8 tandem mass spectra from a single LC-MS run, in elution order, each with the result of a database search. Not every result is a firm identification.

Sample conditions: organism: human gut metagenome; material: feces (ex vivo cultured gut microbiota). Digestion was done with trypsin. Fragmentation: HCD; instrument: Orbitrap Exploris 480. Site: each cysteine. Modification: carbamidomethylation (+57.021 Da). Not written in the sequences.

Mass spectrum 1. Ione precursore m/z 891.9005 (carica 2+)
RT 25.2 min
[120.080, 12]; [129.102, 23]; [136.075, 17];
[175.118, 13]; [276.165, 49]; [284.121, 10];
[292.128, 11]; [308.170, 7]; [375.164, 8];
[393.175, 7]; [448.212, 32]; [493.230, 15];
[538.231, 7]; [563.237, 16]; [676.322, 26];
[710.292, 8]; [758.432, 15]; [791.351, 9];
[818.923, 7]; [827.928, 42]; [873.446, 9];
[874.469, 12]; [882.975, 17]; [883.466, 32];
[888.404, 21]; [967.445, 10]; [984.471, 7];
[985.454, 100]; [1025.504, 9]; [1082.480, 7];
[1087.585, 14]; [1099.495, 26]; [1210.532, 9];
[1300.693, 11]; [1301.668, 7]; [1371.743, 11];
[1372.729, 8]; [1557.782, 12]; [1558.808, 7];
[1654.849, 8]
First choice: FSGTYQNPPDLN[Deamidated]GDTR (confidence 99%)
Explained intensity: 58%
Precursor neutral mass: 1781.786 Da
Stretches of unproven order: F1-G3, Y5-Q6, G13-D14
Annotated peaks: y9 = 985.454, y2 = 276.165, y4 = 448.212, y10 = 1099.495, y6 = 676.322, y8 = 888.404, immonium Y = 136.075, y5 = 563.237, y9^2+ = 493.230, y1 = 175.118, immonium F = 120.080, b3 = 292.128, y9-18 = 967.445, y11-17 = 1210.532, y7 = 791.351, b4-18 = 375.164, b5-18 = 538.231, b4 = 393.175

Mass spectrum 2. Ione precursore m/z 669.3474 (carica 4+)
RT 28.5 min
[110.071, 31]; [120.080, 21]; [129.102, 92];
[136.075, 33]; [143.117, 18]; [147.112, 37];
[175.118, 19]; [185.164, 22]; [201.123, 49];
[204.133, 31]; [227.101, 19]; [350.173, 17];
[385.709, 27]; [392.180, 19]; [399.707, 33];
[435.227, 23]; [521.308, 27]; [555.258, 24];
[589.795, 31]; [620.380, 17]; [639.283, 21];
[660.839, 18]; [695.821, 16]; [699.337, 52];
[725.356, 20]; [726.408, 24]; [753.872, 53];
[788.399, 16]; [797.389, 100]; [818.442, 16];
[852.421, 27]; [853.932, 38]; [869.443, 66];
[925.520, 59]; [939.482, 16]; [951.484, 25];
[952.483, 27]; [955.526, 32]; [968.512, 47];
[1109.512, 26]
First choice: DLNKNNVAVISGGGAGH[Oxidation]EPAHVGFIGK (confidence 35%); or other (confidence 65%)
Precursor neutral mass: 2673.360 Da
Annotated peaks: y17^2+ = 797.389, y1-18 = 129.102, b8 = 869.443, y9 = 925.520, y16^2+ = 753.872, b6 = 699.337, a2 = 201.123, b9 = 968.512, y18^2+ = 853.932, y1 = 147.112, b7^2+ = 399.707, immonium H = 110.071, y2 = 204.133, y5 = 521.308, b8-17 = 852.421, b9-17 isotope = 952.483, b9-17 = 951.484, b8^2+ = 435.227, immonium F = 120.080, y15^2+ = 725.356, int EP = 227.101, b6^2+ = 350.173

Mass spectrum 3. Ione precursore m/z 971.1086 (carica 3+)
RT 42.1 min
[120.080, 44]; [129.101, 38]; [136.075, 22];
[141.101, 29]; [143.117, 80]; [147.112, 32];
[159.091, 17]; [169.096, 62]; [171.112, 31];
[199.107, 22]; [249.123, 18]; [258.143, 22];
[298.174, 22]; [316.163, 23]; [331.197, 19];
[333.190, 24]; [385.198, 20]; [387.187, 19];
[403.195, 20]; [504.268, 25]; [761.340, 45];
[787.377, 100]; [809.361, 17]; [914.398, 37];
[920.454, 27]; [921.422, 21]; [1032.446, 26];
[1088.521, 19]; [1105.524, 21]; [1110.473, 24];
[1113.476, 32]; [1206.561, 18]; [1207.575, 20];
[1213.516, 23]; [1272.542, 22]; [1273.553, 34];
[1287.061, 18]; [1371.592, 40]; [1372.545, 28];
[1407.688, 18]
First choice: GIPAFSIYGHDVQDADDTSIPADVEEK and a sodium ion in place of a proton (+21.982 Da), position not fixed by the fragments (confidence 40%); or other (confidence 60%)
Precursor neutral mass: 2910.304 Da
Annotated peaks: y7 = 787.377, a2 = 143.117, int PA = 169.096, immonium F = 120.080, y13-18 = 1371.592, y1-18 = 129.101, y20^2+ = 1113.476, y1 = 147.112, b2 = 171.112, int PA-28 = 141.101, y4 = 504.268, y22^2+ = 1213.516, int PAF = 316.163, immonium Y = 136.075, int SIP = 298.174, y2-18 = 258.143, int PAFS = 403.195, y7-18^2+ = 385.198, y3-18 = 387.187, y10 = 1088.521, b13 = 1407.688, y23^2+ = 1287.061

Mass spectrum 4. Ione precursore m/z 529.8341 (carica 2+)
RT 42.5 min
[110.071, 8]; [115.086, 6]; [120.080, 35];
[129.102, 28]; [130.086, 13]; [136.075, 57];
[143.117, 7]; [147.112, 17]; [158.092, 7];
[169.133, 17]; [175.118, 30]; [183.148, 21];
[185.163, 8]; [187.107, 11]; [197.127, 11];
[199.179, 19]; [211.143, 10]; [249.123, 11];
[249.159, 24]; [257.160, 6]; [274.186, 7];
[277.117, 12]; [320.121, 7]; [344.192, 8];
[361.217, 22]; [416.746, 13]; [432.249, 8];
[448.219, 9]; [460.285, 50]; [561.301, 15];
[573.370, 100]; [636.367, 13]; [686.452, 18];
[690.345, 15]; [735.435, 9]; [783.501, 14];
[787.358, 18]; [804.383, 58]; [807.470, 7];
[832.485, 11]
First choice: LLPVVNYLK (confidence 85%); or other (confidence 15%)
Explained intensity: 24%
Precursor neutral mass: 1057.654 Da
Stretches of unproven order: V5-L8
Annotated peaks: immonium Y = 136.075, y1-18 = 129.102, a2 = 199.179, y1 = 147.112, y7^2+ = 416.746, y1-17 = 130.086, y5 = 636.367, y7 = 832.485, y6 = 735.435

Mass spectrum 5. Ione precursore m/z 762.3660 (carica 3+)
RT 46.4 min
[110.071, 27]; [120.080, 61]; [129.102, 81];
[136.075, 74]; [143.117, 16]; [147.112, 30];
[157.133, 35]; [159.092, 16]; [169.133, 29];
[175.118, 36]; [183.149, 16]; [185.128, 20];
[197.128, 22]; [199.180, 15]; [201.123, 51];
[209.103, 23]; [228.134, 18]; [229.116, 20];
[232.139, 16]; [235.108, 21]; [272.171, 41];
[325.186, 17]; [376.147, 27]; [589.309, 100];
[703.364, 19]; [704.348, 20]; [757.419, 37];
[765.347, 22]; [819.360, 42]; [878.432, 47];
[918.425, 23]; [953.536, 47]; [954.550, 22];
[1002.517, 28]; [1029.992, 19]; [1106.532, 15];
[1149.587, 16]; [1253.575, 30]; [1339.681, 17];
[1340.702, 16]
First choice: DLADVHNLPYDLVDDPSMVR with an M+1 precursor (confidence 90%)
Explained intensity: 44%
Precursor neutral mass: 2284.076 Da (M+1 peak)
Stretches of unproven order: D1-L2, A3-N7, P9-D11, P16-V19
Annotated peaks: y5 = 589.309, immonium Y = 136.075, a2 = 201.123, b8 = 878.432, y7 = 819.360, y1 = 175.118, b11 = 1253.575, immonium H = 110.071, int PYD = 376.147, y8 = 918.425, b7 = 765.347, b2 = 229.116, y6 = 704.348, int NLP = 325.186

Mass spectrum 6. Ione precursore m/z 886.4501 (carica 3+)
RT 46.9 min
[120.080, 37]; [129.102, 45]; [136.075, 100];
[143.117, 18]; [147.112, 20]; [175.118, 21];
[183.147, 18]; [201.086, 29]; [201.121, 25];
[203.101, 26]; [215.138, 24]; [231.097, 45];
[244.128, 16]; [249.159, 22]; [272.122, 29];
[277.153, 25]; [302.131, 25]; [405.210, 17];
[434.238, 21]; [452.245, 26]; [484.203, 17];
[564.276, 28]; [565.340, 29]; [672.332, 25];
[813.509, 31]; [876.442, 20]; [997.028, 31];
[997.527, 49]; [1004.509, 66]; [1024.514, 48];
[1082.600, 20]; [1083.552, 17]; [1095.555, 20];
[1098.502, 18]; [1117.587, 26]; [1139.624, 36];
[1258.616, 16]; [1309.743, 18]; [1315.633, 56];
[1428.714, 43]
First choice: TEAEAYPGPSLIIGYAPCELHGIAK (confidence 90%)
Explained intensity: 57%
Precursor neutral mass: 2656.328 Da
Stretches of unproven order: T1-E2, E4-Y6, P7-I12, P17-A24
Annotated peaks: immonium Y = 136.075, y12 = 1315.633, y19^2+ isotope = 997.527, y9 = 1024.514, y1-18 = 129.102, b2 = 231.097, y13 = 1428.714, y19^2+ = 997.028, int EA = 201.086, int AEA = 272.122, a2 = 203.101, int PGPSL = 452.245, b3 = 302.131, y2-17 = 201.121, y10 = 1095.555, y1 = 147.112, b11-18 = 1098.502, int IGYA = 405.210, b5-18 = 484.203, y11 = 1258.616

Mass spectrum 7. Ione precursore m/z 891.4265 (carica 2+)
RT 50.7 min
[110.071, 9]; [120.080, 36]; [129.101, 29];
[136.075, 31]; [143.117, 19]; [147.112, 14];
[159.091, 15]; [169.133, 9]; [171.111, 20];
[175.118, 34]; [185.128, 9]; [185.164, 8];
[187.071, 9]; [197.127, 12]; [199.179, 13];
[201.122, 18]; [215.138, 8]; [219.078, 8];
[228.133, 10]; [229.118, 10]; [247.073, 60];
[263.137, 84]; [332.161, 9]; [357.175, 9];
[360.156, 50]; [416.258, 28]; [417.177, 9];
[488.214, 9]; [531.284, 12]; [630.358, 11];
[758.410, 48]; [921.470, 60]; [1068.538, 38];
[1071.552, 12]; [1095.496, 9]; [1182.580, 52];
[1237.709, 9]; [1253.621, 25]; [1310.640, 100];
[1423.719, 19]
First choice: no reliable match
Precursor neutral mass: 1780.838 Da

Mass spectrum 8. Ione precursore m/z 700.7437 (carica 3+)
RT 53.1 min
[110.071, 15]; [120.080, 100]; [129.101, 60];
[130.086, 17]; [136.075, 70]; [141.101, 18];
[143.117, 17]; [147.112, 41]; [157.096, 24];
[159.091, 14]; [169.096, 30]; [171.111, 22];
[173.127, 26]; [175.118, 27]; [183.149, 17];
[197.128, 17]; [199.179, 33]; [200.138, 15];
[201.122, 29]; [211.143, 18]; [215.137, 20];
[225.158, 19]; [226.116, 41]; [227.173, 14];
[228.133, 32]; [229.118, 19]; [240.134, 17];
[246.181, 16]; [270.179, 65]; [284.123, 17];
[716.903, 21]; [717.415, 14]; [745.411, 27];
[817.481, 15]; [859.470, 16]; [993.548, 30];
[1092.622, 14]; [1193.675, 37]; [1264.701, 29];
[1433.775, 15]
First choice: VGLIGGLGPAATVDLYDKIVK with an M+1 precursor (confidence 99%)
Explained intensity: 70%
Precursor neutral mass: 2099.209 Da (M+1 peak)
Stretches of unproven order: V1-G2, I4-L7, P9-A10, D14-I19
Annotated peaks: immonium Y = 136.075, b3 = 270.179, a2 = 129.101, int GPA = 226.116, y1 = 147.112, y10 = 1193.675, int LI-28 = 199.179, int IGG = 228.133, int PA = 169.096, y8 = 993.548, y11 = 1264.701, int TV = 201.122, y14^2+ = 745.411, int TV-28 = 173.127, b2 = 157.096, int GL = 171.111, y13^2+ = 716.903, int DL = 229.118, int PA-28 = 141.101, int PAA = 240.134, y1-17 = 130.086, int GL-28 = 143.117, y2 = 246.181, b10-18 = 817.481, y9 = 1092.622, int LI = 227.173